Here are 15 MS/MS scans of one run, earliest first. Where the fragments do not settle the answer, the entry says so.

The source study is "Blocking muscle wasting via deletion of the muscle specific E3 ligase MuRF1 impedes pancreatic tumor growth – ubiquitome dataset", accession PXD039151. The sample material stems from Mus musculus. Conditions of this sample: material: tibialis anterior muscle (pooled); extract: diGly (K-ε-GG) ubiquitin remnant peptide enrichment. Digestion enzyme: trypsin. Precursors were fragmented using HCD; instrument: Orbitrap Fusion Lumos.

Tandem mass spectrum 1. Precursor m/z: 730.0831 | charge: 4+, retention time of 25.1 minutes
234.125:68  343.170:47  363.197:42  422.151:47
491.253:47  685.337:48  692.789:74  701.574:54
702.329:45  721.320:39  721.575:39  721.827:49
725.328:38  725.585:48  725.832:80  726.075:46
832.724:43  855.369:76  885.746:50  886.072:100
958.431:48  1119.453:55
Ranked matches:
1) NFC[+57.0215]IK[+114.0429]HRHPLDHEC[+57.0215]SGEGHQTSR as its M+1 isotope	90%
Backbone bonds with an ion: 8 of 22; Measured neutral mass: 2916.303 Da (M+1 peak)
Assigned peaks:
234.125:68(a2)  343.170:47(y6^2+)  363.197:42(y3)  422.151:47(b3)
491.253:47(y4)  685.337:48(y6)  692.789:74(y12^2+)  701.574:54(unassigned)
702.329:45(unassigned)  721.320:39(unassigned)  721.575:39(unassigned)  721.827:49(unassigned)
725.328:38(p-H2O^4+)  725.585:48(p-NH3^4+)  725.832:80(p-NH3^4+ iso1)  726.075:46(unassigned)
832.724:43(unassigned)  855.369:76(y15^2+)  885.746:50(y21^3+)  886.072:100(unassigned)
958.431:48(y9)  1119.453:55(unassigned)

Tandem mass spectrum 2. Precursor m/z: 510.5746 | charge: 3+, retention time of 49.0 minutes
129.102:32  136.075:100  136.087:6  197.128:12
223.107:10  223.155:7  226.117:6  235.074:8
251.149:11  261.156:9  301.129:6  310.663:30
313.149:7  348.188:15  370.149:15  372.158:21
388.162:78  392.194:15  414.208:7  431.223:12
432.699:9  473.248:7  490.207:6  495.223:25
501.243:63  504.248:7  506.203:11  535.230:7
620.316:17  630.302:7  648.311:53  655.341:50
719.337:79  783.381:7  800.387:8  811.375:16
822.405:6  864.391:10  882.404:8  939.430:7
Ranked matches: none found
Measured neutral mass: 1528.702 Da

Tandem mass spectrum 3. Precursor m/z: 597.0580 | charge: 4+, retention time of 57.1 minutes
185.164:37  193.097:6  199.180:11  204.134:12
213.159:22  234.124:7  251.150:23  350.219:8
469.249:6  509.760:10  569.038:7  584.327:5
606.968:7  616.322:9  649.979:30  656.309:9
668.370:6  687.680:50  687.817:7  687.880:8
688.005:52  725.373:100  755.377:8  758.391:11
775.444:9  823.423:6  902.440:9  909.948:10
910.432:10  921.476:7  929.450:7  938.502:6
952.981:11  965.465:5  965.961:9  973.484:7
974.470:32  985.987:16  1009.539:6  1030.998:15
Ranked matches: none found
Measured neutral mass: 2384.203 Da

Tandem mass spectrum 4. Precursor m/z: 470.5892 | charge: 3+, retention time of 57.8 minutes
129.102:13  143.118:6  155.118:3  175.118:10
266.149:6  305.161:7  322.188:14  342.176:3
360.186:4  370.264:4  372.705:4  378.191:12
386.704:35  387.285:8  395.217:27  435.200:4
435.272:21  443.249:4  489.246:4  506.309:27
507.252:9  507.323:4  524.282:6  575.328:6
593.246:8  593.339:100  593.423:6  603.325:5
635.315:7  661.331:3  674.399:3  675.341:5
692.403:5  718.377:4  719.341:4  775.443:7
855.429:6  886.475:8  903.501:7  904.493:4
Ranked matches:
1) KGSSFQT[-18.0106]VSALFR	90%
Precursor error: -0.4 ppm; Backbone bonds with an ion: 9 of 12; Measured neutral mass: 1408.746 Da
Assigned peaks:
129.102:13(unassigned)  143.118:6(unassigned)  155.118:3(unassigned)  175.118:10(y1)
266.149:6(unassigned)  305.161:7(y2-NH3)  322.188:14(y2)  342.176:3(b4-H2O)
360.186:4(b4)  370.264:4(unassigned)  372.705:4(unassigned)  378.191:12(unassigned)
386.704:35(unassigned)  387.285:8(unassigned)  395.217:27(unassigned)  435.200:4(unassigned)
435.272:21(y3)  443.249:4(y8-H2O^2+)  489.246:4(b5-H2O)  506.309:27(y4)
507.252:9(b5)  507.323:4(unassigned)  524.282:6(unassigned)  575.328:6(y5-H2O)
593.246:8(unassigned)  593.339:100(y5)  593.423:6(unassigned)  603.325:5(unassigned)
635.315:7(b6)  661.331:3(unassigned)  674.399:3(y6-H2O)  675.341:5(unassigned)
692.403:5(y6)  718.377:4(unassigned)  719.341:4(unassigned)  775.443:7(y7)
855.429:6(unassigned)  886.475:8(y8-NH3)  903.501:7(y8)  904.493:4(unassigned)

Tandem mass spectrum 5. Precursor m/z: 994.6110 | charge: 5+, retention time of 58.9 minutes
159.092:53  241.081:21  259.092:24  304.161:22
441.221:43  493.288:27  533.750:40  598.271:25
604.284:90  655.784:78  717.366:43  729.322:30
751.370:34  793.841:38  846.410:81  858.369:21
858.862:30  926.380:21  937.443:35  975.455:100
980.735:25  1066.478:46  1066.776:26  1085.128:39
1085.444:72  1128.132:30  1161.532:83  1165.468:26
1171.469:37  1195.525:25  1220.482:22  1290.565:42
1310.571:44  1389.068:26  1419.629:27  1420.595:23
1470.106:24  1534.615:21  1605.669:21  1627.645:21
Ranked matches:
1) KQVHEEWEEDFEEGQEYYER[+0.9840]EEGYDEGEEEWEEIYHER	60%
2) KQVHEEWEEDFEEGQEYYEREEGYDEGEEEWEEIYHER as its M+1 isotope	25%
3) KQVHEEWEEDFEEGQ[+0.9840]EYYEREEGYDEGEEEWEEIYHER	5%
Measured neutral mass: 4968.019 Da
Assigned peaks (first sequence):
159.092:53(imm. W)  241.081:21(int. EE-H2O)  259.092:24(int. EE)  304.161:22(y2)
441.221:43(y3)  493.288:27(b4)  533.750:40(b8^2+)  598.271:25(b9^2+)
604.284:90(y4)  655.784:78(b10^2+)  717.366:43(y5)  729.322:30(b11^2+)
751.370:34(b6)  793.841:38(b12^2+)  846.410:81(y6)  858.369:21(b13^2+)
858.862:30(y13-H2O^2+)  926.380:21(y21^3+)  937.443:35(b7)  975.455:100(y7)
980.735:25(y22^3+)  1066.478:46(b8)  1066.776:26(unassigned)  1085.128:39(unassigned)
1085.444:72(y25^3+)  1128.132:30(unassigned)  1161.532:83(y8)  1165.468:26(unassigned)
1171.469:37(y27^3+)  1195.525:25(b9)  1220.482:22(y28^3+)  1290.565:42(y9)
1310.571:44(b10)  1389.068:26(y21^2+)  1419.629:27(y10)  1420.595:23(unassigned)
1470.106:24(b23-H2O^2+)  1534.615:21(unassigned)  1605.669:21(y12)  1627.645:21(y25^2+)

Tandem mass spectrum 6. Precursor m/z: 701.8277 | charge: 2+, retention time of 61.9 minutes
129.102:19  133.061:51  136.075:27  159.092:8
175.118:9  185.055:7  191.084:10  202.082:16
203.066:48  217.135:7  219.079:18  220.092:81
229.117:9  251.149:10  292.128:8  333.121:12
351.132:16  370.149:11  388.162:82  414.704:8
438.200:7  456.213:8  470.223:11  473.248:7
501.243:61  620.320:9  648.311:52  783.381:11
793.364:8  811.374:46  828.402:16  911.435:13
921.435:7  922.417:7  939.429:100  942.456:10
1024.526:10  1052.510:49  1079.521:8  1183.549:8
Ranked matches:
1) SYHIFYQIMSN	99%
Precursor error: +1.5 ppm; Backbone bonds with an ion: 8 of 10; Measured neutral mass: 1401.641 Da
Assigned peaks:
129.102:19(unassigned)  133.061:51(y1)  136.075:27(imm. Y)  159.092:8(unassigned)
175.118:9(unassigned)  185.055:7(unassigned)  191.084:10(int. MS-CO)  202.082:16(y2-H2O)
203.066:48(y2-NH3)  217.135:7(unassigned)  219.079:18(int. MS)  220.092:81(y2)
229.117:9(unassigned)  251.149:10(int. HI)  292.128:8(int. YQ)  333.121:12(y3-H2O)
351.132:16(y3)  370.149:11(b3-H2O)  388.162:82(b3)  414.704:8(unassigned)
438.200:7(unassigned)  456.213:8(unassigned)  470.223:11(b7^2+)  473.248:7(a4)
501.243:61(b4)  620.320:9(a5)  648.311:52(b5)  783.381:11(a6)
793.364:8(b6-H2O)  811.374:46(b6)  828.402:16(unassigned)  911.435:13(a7)
921.435:7(b7-H2O)  922.417:7(b7-NH3)  939.429:100(b7)  942.456:10(unassigned)
1024.526:10(a8)  1052.510:49(b8)  1079.521:8(unassigned)  1183.549:8(b9)

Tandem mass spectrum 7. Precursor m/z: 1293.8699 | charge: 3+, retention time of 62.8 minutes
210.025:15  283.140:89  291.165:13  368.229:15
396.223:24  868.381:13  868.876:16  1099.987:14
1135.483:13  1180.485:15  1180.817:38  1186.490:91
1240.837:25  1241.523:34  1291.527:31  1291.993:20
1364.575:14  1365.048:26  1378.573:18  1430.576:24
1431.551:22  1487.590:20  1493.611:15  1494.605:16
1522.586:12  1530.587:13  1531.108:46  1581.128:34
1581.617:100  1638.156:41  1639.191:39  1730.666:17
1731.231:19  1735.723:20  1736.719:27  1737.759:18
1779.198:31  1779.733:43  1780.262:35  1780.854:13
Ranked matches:
1) SAYPGQITSNMFC[+57.0215]AGYLEGGKDSC[+57.0215]QGDSGGPVVC[+57.0215]SGK with a calcium ion in place of two protons (+37.947 Da) (unlocalised)	40%
Measured neutral mass: 3878.588 Da
Assigned peaks:
210.025:15(unassigned)  283.140:89(unassigned)  291.165:13(y3)  368.229:15(unassigned)
396.223:24(unassigned)  868.381:13(unassigned)  868.876:16(unassigned)  1099.987:14(unassigned)
1135.483:13(unassigned)  1180.485:15(unassigned)  1180.817:38(unassigned)  1186.490:91(unassigned)
1240.837:25(unassigned)  1241.523:34(unassigned)  1291.527:31(unassigned)  1291.993:20(y25^2+)
1364.575:14(unassigned)  1365.048:26(unassigned)  1378.573:18(unassigned)  1430.576:24(unassigned)
1431.551:22(unassigned)  1487.590:20(unassigned)  1493.611:15(unassigned)  1494.605:16(y15)
1522.586:12(y29-H2O^2+)  1530.587:13(b29-NH3^2+)  1531.108:46(unassigned)  1581.128:34(unassigned)
1581.617:100(unassigned)  1638.156:41(unassigned)  1639.191:39(unassigned)  1730.666:17(unassigned)
1731.231:19(y33^2+)  1735.723:20(unassigned)  1736.719:27(unassigned)  1737.759:18(y17)
1779.198:31(unassigned)  1779.733:43(y34^2+)  1780.262:35(unassigned)  1780.854:13(unassigned)

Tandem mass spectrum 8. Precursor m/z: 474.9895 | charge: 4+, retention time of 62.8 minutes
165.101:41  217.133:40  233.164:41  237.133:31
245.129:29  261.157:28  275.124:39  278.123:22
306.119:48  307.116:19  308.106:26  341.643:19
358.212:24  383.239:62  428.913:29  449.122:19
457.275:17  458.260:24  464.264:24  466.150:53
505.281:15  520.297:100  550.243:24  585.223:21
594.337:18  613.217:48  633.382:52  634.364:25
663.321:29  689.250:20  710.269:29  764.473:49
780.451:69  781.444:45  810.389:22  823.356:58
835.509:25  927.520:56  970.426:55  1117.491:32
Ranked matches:
1) FC[+57.0215]AD[-18.0106]HPFLFFIHHVK	85%
Precursor error: -0.2 ppm; Backbone bonds with an ion: 8 of 14; Measured neutral mass: 1895.929 Da
Assigned peaks:
165.101:41(unassigned)  217.133:40(int. PF-CO)  233.164:41(int. FL-CO)  237.133:31(int. HV)
245.129:29(int. PF)  261.157:28(int. FL)  275.124:39(int. HH)  278.123:22(unassigned)
306.119:48(int. AD[-18.0106]H)  307.116:19(b5^2+)  308.106:26(b2)  341.643:19(unassigned)
358.212:24(int. PFL)  383.239:62(y3)  428.913:29(y10^3+)  449.122:19(unassigned)
457.275:17(unassigned)  458.260:24(unassigned)  464.264:24(y7^2+)  466.150:53(int. C[+57.0215]AD[-18.0106]H)
505.281:15(int. PFLF)  520.297:100(y4)  550.243:24(b9-H2O^2+)  585.223:21(a5)
594.337:18(y9^2+)  613.217:48(b5)  633.382:52(y5)  634.364:25(unassigned)
663.321:29(unassigned)  689.250:20(unassigned)  710.269:29(b6)  764.473:49(unassigned)
780.451:69(y6)  781.444:45(unassigned)  810.389:22(unassigned)  823.356:58(unassigned)
835.509:25(unassigned)  927.520:56(y7)  970.426:55(b8)  1117.491:32(b9)

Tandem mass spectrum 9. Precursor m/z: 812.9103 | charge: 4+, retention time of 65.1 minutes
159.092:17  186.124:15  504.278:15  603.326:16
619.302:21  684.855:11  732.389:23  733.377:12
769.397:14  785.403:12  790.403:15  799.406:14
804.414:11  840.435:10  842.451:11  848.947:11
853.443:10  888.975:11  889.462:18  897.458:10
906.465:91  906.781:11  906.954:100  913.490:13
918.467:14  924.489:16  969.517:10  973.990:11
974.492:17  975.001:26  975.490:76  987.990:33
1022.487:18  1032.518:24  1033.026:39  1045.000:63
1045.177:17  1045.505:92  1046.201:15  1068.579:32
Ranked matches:
1) GKVEAHFSLVHYAGTVDYNIAGWLDK[+114.0429]N[+0.9840]K as its M+1 isotope	90%
Backbone bonds with an ion: 16 of 27; Measured neutral mass: 3247.612 Da (M+1 peak)
Assigned peaks:
159.092:17(imm. W)  186.124:15(b2)  504.278:15(y3)  603.326:16(b11^2+)
619.302:21(y4)  684.855:11(b12^2+)  732.389:23(y5)  733.377:12(unassigned)
769.397:14(b7)  785.403:12(unassigned)  790.403:15(b15-H2O^2+)  799.406:14(b15^2+)
804.414:11(unassigned)  840.435:10(b16-NH3^2+)  842.451:11(unassigned)  848.947:11(b16^2+)
853.443:10(unassigned)  888.975:11(unassigned)  889.462:18(unassigned)  897.458:10(b17-H2O^2+)
906.465:91(b17^2+)  906.781:11(unassigned)  906.954:100(unassigned)  913.490:13(unassigned)
918.467:14(y6)  924.489:16(unassigned)  969.517:10(b9)  973.990:11(unassigned)
974.492:17(unassigned)  975.001:26(unassigned)  975.490:76(y7)  987.990:33(b18^2+)
1022.487:18(unassigned)  1032.518:24(unassigned)  1033.026:39(unassigned)  1045.000:63(b19^2+)
1045.177:17(unassigned)  1045.505:92(b19^2+ iso1)  1046.201:15(unassigned)  1068.579:32(b10)

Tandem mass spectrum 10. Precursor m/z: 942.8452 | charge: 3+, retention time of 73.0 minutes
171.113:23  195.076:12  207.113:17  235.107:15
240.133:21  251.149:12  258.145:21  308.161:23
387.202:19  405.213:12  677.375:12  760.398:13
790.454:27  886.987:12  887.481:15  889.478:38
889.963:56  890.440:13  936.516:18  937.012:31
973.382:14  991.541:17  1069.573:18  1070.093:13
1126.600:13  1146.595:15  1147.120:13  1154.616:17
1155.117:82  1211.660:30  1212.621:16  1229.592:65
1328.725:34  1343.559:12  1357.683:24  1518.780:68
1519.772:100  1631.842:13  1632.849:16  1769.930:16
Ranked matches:
1) AVSFIGNGVVIHLPGLFEEAEKN[+0.9840]EKK	70%
Measured neutral mass: 2825.514 Da
Assigned peaks:
171.113:23(b2)  195.076:12(unassigned)  207.113:17(int. SF-CO)  235.107:15(int. SF)
240.133:21(b3-H2O)  251.149:12(int. IH)  258.145:21(b3)  308.161:23(unassigned)
387.202:19(b4-H2O)  405.213:12(b4)  677.375:12(unassigned)  760.398:13(y13^2+)
790.454:27(unassigned)  886.987:12(unassigned)  887.481:15(unassigned)  889.478:38(unassigned)
889.963:56(unassigned)  890.440:13(unassigned)  936.516:18(unassigned)  937.012:31(unassigned)
973.382:14(unassigned)  991.541:17(y17^2+)  1069.573:18(y19^2+)  1070.093:13(unassigned)
1126.600:13(y20^2+)  1146.595:15(y21-NH3^2+)  1147.120:13(unassigned)  1154.616:17(b22^2+)
1155.117:82(y21^2+)  1211.660:30(y22^2+)  1212.621:16(unassigned)  1229.592:65(unassigned)
1328.725:34(y24^2+)  1343.559:12(unassigned)  1357.683:24(unassigned)  1518.780:68(unassigned)
1519.772:100(y13)  1631.842:13(unassigned)  1632.849:16(y14)  1769.930:16(y15)

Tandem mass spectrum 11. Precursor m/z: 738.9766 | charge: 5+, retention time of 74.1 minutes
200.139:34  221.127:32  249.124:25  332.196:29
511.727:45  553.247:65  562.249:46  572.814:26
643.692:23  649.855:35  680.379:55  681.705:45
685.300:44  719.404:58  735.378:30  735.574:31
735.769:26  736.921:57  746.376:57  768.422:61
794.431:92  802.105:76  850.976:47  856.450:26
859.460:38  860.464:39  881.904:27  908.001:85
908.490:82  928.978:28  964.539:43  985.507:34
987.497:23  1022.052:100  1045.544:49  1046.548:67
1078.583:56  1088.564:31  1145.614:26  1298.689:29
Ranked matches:
1) NLQHHDYNTYTFLDLNLDLSKFRLPQPSSGR as its M+1 isotope	90%
Backbone bonds with an ion: 13 of 30; Measured neutral mass: 3689.847 Da (M+1 peak)
Assigned peaks:
200.139:34(a2)  221.127:32(int. TF-CO)  249.124:25(int. TF)  332.196:29(unassigned)
511.727:45(b8^2+)  553.247:65(b9-H2O^2+)  562.249:46(b9^2+)  572.814:26(y10^2+)
643.692:23(unassigned)  649.855:35(unassigned)  680.379:55(y12^2+)  681.705:45(y18^3+)
685.300:44(b11-H2O^2+)  719.404:58(y19^3+)  735.378:30(unassigned)  735.574:31(unassigned)
735.769:26(unassigned)  736.921:57(y13^2+)  746.376:57(unassigned)  768.422:61(y20^3+)
794.431:92(y14^2+)  802.105:76(y21^3+)  850.976:47(y15^2+)  856.450:26(unassigned)
859.460:38(unassigned)  860.464:39(unassigned)  881.904:27(unassigned)  908.001:85(y16^2+)
908.490:82(unassigned)  928.978:28(unassigned)  964.539:43(y17^2+)  985.507:34(unassigned)
987.497:23(unassigned)  1022.052:100(y18^2+)  1045.544:49(unassigned)  1046.548:67(unassigned)
1078.583:56(unassigned)  1088.564:31(unassigned)  1145.614:26(unassigned)  1298.689:29(unassigned)

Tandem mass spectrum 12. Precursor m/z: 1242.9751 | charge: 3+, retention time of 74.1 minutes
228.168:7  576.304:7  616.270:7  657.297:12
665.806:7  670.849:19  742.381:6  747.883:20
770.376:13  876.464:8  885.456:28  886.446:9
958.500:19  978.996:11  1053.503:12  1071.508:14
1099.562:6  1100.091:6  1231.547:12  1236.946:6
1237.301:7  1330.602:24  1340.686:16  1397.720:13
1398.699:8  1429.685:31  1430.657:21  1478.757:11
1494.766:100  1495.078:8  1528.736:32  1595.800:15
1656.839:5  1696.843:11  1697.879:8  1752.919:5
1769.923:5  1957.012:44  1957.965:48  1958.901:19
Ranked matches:
1) FGISDHIDSVC[+57.0215]VVVKLPYTTPGPPSTPWVSNVTR as its M+1 isotope	90%
Backbone bonds with an ion: 16 of 33; Measured neutral mass: 3725.903 Da (M+1 peak)
Assigned peaks:
228.168:7(int. VK)  576.304:7(y5)  616.270:7(b11^2+)  657.297:12(b6)
665.806:7(b12^2+)  670.849:19(y12^2+)  742.381:6(a7)  747.883:20(y14^2+)
770.376:13(b7)  876.464:8(b16-H2O^2+)  885.456:28(b16^2+)  886.446:9(unassigned)
958.500:19(y8)  978.996:11(y18^2+)  1053.503:12(b10-H2O)  1071.508:14(b10)
1099.562:6(y20^2+)  1100.091:6(unassigned)  1231.547:12(b11)  1236.946:6(p-NH3^3+)
1237.301:7(unassigned)  1330.602:24(b12)  1340.686:16(y12)  1397.720:13(y13)
1398.699:8(unassigned)  1429.685:31(b13)  1430.657:21(unassigned)  1478.757:11(y27^2+)
1494.766:100(y14)  1495.078:8(unassigned)  1528.736:32(b14)  1595.800:15(y15)
1656.839:5(b15)  1696.843:11(y16)  1697.879:8(unassigned)  1752.919:5(b16-NH3)
1769.923:5(b16)  1957.012:44(y18)  1957.965:48(unassigned)  1958.901:19(unassigned)

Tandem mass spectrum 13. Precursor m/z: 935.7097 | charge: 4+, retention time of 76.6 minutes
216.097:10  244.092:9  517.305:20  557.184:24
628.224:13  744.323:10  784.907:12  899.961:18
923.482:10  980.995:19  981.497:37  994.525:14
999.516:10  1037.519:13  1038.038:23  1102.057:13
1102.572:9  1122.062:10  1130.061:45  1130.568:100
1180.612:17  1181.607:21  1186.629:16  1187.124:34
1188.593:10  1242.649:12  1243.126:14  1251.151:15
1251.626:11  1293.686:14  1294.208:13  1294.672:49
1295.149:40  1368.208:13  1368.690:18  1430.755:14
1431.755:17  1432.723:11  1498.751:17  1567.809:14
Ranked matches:
1) QDSNEAVGGFFSQIGQ[+0.9840]LYMVHHLWAYKDLQTR	45%
2) QDSNEAVGGFFSQIGQLYMVHHLWAYKDLQTR as its M+1 isotope	10%
Measured neutral mass: 3738.810 Da
Assigned peaks (first sequence):
216.097:10(a2)  244.092:9(b2)  517.305:20(y4)  557.184:24(b5-NH3)
628.224:13(b6-NH3)  744.323:10(b7)  784.907:12(unassigned)  899.961:18(unassigned)
923.482:10(y7)  980.995:19(y15^2+)  981.497:37(y15^2+ iso1)  994.525:14(y8)
999.516:10(y25^3+)  1037.519:13(y16^2+)  1038.038:23(unassigned)  1102.057:13(y17^2+)
1102.572:9(unassigned)  1122.062:10(y18-NH3^2+)  1130.061:45(unassigned)  1130.568:100(y18^2+)
1180.612:17(y9)  1181.607:21(y9 iso1)  1186.629:16(unassigned)  1187.124:34(y19^2+)
1188.593:10(unassigned)  1242.649:12(y20-NH3^2+)  1243.126:14(unassigned)  1251.151:15(y20^2+)
1251.626:11(unassigned)  1293.686:14(y10)  1294.208:13(unassigned)  1294.672:49(y21^2+)
1295.149:40(unassigned)  1368.208:13(y22^2+)  1368.690:18(unassigned)  1430.755:14(y11)
1431.755:17(y11 iso1)  1432.723:11(y23-H2O^2+)  1498.751:17(y25^2+)  1567.809:14(y12)

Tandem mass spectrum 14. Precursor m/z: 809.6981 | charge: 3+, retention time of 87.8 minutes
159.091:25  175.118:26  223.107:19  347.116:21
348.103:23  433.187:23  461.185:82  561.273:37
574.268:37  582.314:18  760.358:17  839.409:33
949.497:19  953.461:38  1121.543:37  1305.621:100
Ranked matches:
1) C[+39.9949]GFLLWC[+57.0215]MAPSPANGAEMLYR	70%
Measured neutral mass: 2426.072 Da
Assigned peaks:
159.091:25(imm. W)  175.118:26(y1)  223.107:19(unassigned)  347.116:21(int. WC[+57.0215])
348.103:23(b3)  433.187:23(unassigned)  461.185:82(b4)  561.273:37(y10^2+)
574.268:37(b5)  582.314:18(y4)  760.358:17(b6)  839.409:33(y7)
949.497:19(unassigned)  953.461:38(y8)  1121.543:37(y10)  1305.621:100(y12)

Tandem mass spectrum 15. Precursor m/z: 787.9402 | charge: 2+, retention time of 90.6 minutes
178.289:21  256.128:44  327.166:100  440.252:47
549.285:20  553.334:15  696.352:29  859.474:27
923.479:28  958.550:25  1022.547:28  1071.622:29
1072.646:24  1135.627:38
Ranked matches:
1) [+27.9949]-VQAILVNIFGGIM[+15.9949]R	90%
Precursor error: +0.5 ppm; Backbone bonds with an ion: 7 of 13; Measured neutral mass: 1573.866 Da
Assigned peaks:
178.289:21(unassigned)  256.128:44(b2)  327.166:100(b3)  440.252:47(b4)
549.285:20(y5)  553.334:15(b5)  696.352:29(y6)  859.474:27(y8-CH4SO)
923.479:28(y8)  958.550:25(y9-CH4SO)  1022.547:28(y9)  1071.622:29(unassigned)
1072.646:24(unassigned)  1135.627:38(y10)